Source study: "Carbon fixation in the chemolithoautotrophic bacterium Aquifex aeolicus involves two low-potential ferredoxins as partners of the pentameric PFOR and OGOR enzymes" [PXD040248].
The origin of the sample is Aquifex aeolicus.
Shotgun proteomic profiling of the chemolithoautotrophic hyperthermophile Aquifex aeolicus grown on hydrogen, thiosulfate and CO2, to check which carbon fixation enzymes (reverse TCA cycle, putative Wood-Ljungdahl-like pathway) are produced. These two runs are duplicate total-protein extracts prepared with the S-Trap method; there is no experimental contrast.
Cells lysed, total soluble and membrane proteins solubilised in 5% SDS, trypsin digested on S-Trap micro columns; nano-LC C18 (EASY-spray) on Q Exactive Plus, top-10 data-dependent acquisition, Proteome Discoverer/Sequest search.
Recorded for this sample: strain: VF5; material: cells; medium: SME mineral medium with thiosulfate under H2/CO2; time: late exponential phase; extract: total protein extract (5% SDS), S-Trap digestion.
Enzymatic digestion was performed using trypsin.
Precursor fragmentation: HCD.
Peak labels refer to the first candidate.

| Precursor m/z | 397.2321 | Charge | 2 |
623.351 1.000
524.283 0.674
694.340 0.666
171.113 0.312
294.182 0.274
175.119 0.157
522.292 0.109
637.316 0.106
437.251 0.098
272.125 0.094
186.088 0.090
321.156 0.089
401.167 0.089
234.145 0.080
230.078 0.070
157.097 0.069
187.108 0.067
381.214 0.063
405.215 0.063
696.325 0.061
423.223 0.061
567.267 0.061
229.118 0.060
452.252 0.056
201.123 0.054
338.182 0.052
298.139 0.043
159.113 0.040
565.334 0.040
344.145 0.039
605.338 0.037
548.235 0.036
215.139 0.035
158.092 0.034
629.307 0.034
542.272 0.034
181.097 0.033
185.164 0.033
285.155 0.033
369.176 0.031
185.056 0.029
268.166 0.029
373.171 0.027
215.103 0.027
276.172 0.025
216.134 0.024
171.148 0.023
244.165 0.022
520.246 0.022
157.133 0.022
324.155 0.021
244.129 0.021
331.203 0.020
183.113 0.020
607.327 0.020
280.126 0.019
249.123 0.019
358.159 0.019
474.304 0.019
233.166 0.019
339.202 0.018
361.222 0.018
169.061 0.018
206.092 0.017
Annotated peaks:
| m/z | ion |
|---|---|
| 158.09 | y1-NH3 |
| 159.11 | internal VS-CO |
| 171.11 | b2 |
| 175.12 | y1 |
| 187.11 | internal VS |
| 321.16 | y2-NH3 |
| 338.18 | y2 |
| 339.20 | b4-H2O |
| 437.25 | y3 |
| 524.28 | y4 |
| 605.34 | y5-H2O |
| 623.35 | y5 |
Putative peptide: AVVSVYR
Match confidence: 0.99
Mods: none
Calculated mass: 792.4494 Da
Error: +0.3 ppm
Matched intensity: 46%
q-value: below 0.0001
From protein: Molybdopterin molybdenumtransferase (moeA1, O66448)
Location: 167-173
Protein's organism: Aquifex aeolicus
Residues whose order the peaks leave open: A1-V2
Likely co-fragmented peptide: VGDVEFK/2 at m/z 397.21, with b2 157.10, b3 272.13, y2 294.18, y3 423.22, y4 522.29, y5 637.32, y6 694.34